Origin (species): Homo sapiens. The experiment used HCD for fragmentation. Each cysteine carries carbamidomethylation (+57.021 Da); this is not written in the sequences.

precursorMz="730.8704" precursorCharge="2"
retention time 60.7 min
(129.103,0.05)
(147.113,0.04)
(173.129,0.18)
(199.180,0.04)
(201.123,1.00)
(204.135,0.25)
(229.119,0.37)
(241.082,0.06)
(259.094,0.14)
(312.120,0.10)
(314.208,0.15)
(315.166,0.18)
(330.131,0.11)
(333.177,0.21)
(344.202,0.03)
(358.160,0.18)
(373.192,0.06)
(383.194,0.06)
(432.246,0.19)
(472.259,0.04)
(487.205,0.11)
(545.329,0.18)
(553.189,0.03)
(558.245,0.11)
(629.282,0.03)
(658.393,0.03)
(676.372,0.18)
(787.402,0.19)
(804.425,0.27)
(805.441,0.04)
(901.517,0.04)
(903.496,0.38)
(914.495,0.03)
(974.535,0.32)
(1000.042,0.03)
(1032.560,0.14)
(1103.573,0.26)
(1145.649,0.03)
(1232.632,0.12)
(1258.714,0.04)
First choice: DLEEAVQMLVEGK (prob. 99%)
Modified residues: none
Calculated mass: 1459.7228 Da
Bond coverage: 11 of 12
Organism: Homo sapiens
Measured neutral mass: 1459.726 Da
Order not shown by the fragments: D1-L2
Identified fragments:
(129.103,0.05) = y1-H2O
(147.113,0.04) = y1
(173.129,0.18) = unknown
(199.180,0.04) = unknown
(201.123,1.00) = a2
(204.135,0.25) = y2
(229.119,0.37) = b2
(241.082,0.06) = internal EE-H2O
(259.094,0.14) = internal EE
(312.120,0.10) = internal EEA-H2O
(314.208,0.15) = unknown
(315.166,0.18) = y3-H2O
(330.131,0.11) = internal EEA
(333.177,0.21) = y3
(344.202,0.03) = internal MLV
(358.160,0.18) = b3
(373.192,0.06) = internal QML
(383.194,0.06) = unknown
(432.246,0.19) = y4
(472.259,0.04) = internal VQML
(487.205,0.11) = b4
(545.329,0.18) = y5
(553.189,0.03) = unknown
(558.245,0.11) = b5
(629.282,0.03) = unknown
(658.393,0.03) = unknown
(676.372,0.18) = y6
(787.402,0.19) = y7-NH3
(804.425,0.27) = y7
(805.441,0.04) = unknown
(901.517,0.04) = unknown
(903.496,0.38) = y8
(914.495,0.03) = unknown
(974.535,0.32) = y9
(1000.042,0.03) = unknown
(1032.560,0.14) = unknown
(1103.573,0.26) = y10
(1145.649,0.03) = unknown
(1232.632,0.12) = y11
(1258.714,0.04) = unknown